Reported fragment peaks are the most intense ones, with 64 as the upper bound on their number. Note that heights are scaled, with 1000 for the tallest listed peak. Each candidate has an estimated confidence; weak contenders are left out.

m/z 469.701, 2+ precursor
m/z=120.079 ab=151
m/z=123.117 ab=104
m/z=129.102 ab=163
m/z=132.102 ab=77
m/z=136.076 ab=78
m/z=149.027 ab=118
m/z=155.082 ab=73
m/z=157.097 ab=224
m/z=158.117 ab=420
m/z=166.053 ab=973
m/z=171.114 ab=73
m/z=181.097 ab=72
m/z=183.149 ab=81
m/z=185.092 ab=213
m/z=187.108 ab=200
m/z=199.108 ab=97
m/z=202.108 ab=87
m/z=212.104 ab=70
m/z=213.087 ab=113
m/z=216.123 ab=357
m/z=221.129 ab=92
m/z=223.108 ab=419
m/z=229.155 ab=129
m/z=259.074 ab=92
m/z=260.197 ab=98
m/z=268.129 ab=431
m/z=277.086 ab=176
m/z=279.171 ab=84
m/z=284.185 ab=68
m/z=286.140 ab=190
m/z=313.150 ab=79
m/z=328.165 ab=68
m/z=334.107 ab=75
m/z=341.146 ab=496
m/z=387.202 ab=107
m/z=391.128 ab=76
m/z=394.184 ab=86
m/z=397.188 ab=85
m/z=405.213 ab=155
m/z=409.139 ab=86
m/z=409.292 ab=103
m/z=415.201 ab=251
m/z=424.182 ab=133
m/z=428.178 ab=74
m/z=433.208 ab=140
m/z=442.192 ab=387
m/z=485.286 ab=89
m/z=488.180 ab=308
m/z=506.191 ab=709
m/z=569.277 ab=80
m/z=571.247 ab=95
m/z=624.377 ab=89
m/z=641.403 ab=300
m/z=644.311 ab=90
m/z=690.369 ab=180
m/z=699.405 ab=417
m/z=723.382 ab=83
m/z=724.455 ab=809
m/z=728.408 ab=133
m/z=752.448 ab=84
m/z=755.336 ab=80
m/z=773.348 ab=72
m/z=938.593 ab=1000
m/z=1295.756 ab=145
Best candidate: SPTFPGGEM(+15.99) [0.99]
Modifications: oxidation on M9
Calculated monoisotopic mass: 937.3851 Da
Backbone bonds with an ion: 6 of 8
Taxon: Homo sapiens
Neutral mass: 937.387 Da
Order not shown by the fragments: S1-P2
Peak assignments:
m/z=120.079 ab=151 ion=immonium F
m/z=123.117 ab=104 ion=?
m/z=129.102 ab=163 ion=?
m/z=132.102 ab=77 ion=?
m/z=136.076 ab=78 ion=?
m/z=149.027 ab=118 ion=?
m/z=155.082 ab=73 ion=?
m/z=157.097 ab=224 ion=a2
m/z=158.117 ab=420 ion=?
m/z=166.053 ab=973 ion=y1
m/z=171.114 ab=73 ion=?
m/z=181.097 ab=72 ion=?
m/z=183.149 ab=81 ion=?
m/z=185.092 ab=213 ion=b2
m/z=187.108 ab=200 ion=?
m/z=199.108 ab=97 ion=?
m/z=202.108 ab=87 ion=?
m/z=212.104 ab=70 ion=PGG internal
m/z=213.087 ab=113 ion=?
m/z=216.123 ab=357 ion=?
m/z=221.129 ab=92 ion=?
m/z=223.108 ab=419 ion=?
m/z=229.155 ab=129 ion=?
m/z=259.074 ab=92 ion=?
m/z=260.197 ab=98 ion=?
m/z=268.129 ab=431 ion=b3-H2O
m/z=277.086 ab=176 ion=y2-H2O
m/z=279.171 ab=84 ion=?
m/z=284.185 ab=68 ion=?
m/z=286.140 ab=190 ion=b3
m/z=313.150 ab=79 ion=?
m/z=328.165 ab=68 ion=?
m/z=334.107 ab=75 ion=y3-H2O
m/z=341.146 ab=496 ion=PGGE internal
m/z=387.202 ab=107 ion=?
m/z=391.128 ab=76 ion=y4-H2O
m/z=394.184 ab=86 ion=?
m/z=397.188 ab=85 ion=?
m/z=405.213 ab=155 ion=a4
m/z=409.139 ab=86 ion=y4
m/z=409.292 ab=103 ion=?
m/z=415.201 ab=251 ion=b4-H2O
m/z=424.182 ab=133 ion=?
m/z=428.178 ab=74 ion=?
m/z=433.208 ab=140 ion=b4
m/z=442.192 ab=387 ion=y5-CH4SO
m/z=485.286 ab=89 ion=?
m/z=488.180 ab=308 ion=y5-H2O
m/z=506.191 ab=709 ion=y5
m/z=569.277 ab=80 ion=b6-H2O
m/z=571.247 ab=95 ion=?
m/z=624.377 ab=89 ion=?
m/z=641.403 ab=300 ion=?
m/z=644.311 ab=90 ion=b7
m/z=690.369 ab=180 ion=?
m/z=699.405 ab=417 ion=?
m/z=723.382 ab=83 ion=?
m/z=724.455 ab=809 ion=?
m/z=728.408 ab=133 ion=?
m/z=752.448 ab=84 ion=?
m/z=755.336 ab=80 ion=b8-H2O
m/z=773.348 ab=72 ion=b8
m/z=938.593 ab=1000 ion=?
m/z=1295.756 ab=145 ion=?

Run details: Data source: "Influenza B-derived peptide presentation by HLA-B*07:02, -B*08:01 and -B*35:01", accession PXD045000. Source organism: Homo sapiens. Keep in mind that nobody digested this sample with a protease before measuring it. What were the spectra measured on? Q Exactive.